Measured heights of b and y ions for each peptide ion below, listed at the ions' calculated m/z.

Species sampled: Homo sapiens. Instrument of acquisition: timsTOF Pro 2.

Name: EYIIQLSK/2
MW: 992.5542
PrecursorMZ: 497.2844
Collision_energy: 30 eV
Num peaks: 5
347.229 201 y3
475.287 459 y4
588.372 999 y5
701.456 358 y6
847.456 250 b7

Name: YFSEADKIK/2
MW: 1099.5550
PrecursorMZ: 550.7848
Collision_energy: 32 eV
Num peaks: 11
311.139 464 b2
388.292 355 y3
398.171 301 b3
503.319 397 y4
574.356 190 y5
598.251 299 b5
703.398 471 y6
713.278 84 b6
790.430 999 y7
937.499 486 y8
954.457 412 b8

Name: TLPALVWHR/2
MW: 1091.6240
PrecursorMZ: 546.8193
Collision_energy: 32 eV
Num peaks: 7
496.313 876 b5
498.257 868 y3
597.326 999 y4
710.410 647 y5
781.447 540 y6
781.461 704 b7
878.500 802 y7

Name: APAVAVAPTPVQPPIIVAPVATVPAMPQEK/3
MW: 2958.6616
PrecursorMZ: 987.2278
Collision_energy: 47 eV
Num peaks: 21
339.203 663 b4
410.240 301 b5
501.267 355 y4
509.308 459 b6
580.345 413 b7
634.339 524 y12++
703.344 474 y6
778.446 602 b9
800.397 625 y7
899.466 586 y8
929.529 567 y18++
974.567 324 b11
1000.513 351 y9
1071.550 224 y10
1102.625 999 b12
1170.619 312 y11
1190.669 285 y23++
1267.672 386 y12
1338.709 174 y13
1522.899 347 b16
1693.005 324 b18

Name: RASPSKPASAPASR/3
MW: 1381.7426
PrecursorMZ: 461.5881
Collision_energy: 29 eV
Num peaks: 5
430.241 831 y4
588.310 884 y6
627.357 248 b6
659.347 999 y7
756.400 919 y8

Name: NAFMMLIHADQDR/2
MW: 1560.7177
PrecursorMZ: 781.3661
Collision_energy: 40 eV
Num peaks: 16
333.156 693 b3
418.204 666 y3
464.196 957 b4
533.231 772 y4
595.237 544 b5
604.269 999 y5
708.321 708 b6
741.327 729 y6
821.405 365 b7
854.411 407 y7
958.464 534 b8
967.496 344 y8
1098.536 571 y9
1229.577 285 y10
1376.645 560 y11
1387.613 407 b12

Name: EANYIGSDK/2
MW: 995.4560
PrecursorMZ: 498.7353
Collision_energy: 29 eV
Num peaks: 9
262.140 393 y2
349.172 344 y3
406.193 999 y4
478.193 253 b4
519.277 289 y5
682.341 353 y6
735.331 225 b7
796.384 311 y7
867.421 253 y8

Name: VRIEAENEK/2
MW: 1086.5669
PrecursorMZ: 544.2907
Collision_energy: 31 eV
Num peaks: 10
390.198 815 y3
498.303 574 b4
519.241 999 y4
569.341 637 b5
590.278 729 y5
698.383 781 b6
719.321 230 y6
812.426 649 b7
832.405 373 y7
941.469 264 b8

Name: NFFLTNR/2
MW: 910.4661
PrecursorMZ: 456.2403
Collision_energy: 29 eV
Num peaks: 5
289.162 246 y2
390.210 224 y3
503.294 628 y4
650.362 999 y5
797.430 297 y6

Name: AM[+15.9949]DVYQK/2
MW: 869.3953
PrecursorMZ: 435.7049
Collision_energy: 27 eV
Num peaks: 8
275.171 369 y2
334.107 270 b3
433.175 299 b4
438.235 314 y3
537.303 361 y4
596.238 551 b5
652.330 999 y5
799.365 282 y6

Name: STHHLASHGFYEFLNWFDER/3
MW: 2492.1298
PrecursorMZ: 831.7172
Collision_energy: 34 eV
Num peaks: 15
367.683 62 b7++
463.205 598 b4
619.789 824 b11++
647.326 282 b6
684.310 841 b12++
734.358 722 b7
752.336 942 y5
757.844 999 b13++
866.379 480 y6
979.463 626 y7
1084.503 751 y17++
1095.495 429 b18++
1126.532 356 y8
1255.574 514 y9
1418.638 350 y10

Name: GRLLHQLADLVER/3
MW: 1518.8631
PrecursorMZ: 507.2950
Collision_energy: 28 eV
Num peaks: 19
258.661 418 y4++
289.182 460 b5++
304.162 428 y2
353.211 555 b6++
403.230 33 y3
409.753 607 b7++
440.298 666 b4
445.272 428 b8++
502.785 999 b9++
516.314 401 y4
540.793 372 y9++
559.327 385 b10++
577.357 852 b5
608.862 509 b11++
631.341 271 y5
702.378 607 y6
705.415 372 b6
815.462 206 y7
1117.648 238 b10

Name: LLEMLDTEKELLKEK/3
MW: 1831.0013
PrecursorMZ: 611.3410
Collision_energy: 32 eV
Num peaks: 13
356.218 717 b3
404.250 690 y3
559.327 423 y9++
630.419 869 y5
673.382 879 y11++
738.903 841 y12++
759.461 803 y6
803.424 505 y13++
859.966 999 y14++
887.556 185 y7
1016.599 456 y8
1232.673 206 y10
1345.757 478 y11